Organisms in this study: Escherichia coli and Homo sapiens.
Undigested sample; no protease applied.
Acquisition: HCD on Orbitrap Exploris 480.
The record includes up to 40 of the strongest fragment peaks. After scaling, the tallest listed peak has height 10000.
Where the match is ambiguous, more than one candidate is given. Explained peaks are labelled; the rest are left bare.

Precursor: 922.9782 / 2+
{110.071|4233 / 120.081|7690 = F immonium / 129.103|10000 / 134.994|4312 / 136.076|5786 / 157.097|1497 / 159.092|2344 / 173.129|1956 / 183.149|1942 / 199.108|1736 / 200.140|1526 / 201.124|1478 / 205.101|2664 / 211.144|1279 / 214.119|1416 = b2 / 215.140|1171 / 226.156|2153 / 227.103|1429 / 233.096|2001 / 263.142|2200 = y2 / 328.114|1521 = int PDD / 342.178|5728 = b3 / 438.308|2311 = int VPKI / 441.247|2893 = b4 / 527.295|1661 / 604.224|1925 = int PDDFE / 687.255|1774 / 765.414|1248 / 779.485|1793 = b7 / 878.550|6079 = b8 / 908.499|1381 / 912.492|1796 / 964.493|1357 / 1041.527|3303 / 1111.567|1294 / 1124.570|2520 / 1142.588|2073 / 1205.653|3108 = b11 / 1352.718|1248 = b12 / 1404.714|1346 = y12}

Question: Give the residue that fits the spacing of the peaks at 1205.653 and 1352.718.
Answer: The residue mass of phenylalanine (F) is 147.068, which matches the gap of 147.065.

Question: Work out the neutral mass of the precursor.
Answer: Applying (m/z − 1.00728) × 2 yields 1843.942 Da.

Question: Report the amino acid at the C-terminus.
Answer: L/I (leucine or isoleucine).

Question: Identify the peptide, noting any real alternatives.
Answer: VNQVPKIVPDDFETML
Probability correct: 0.99
Runners-up: none

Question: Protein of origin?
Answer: Eukaryotic translation initiation factor 3 subunit F (EIF3F, O00303, Homo sapiens), residues 312 to 327.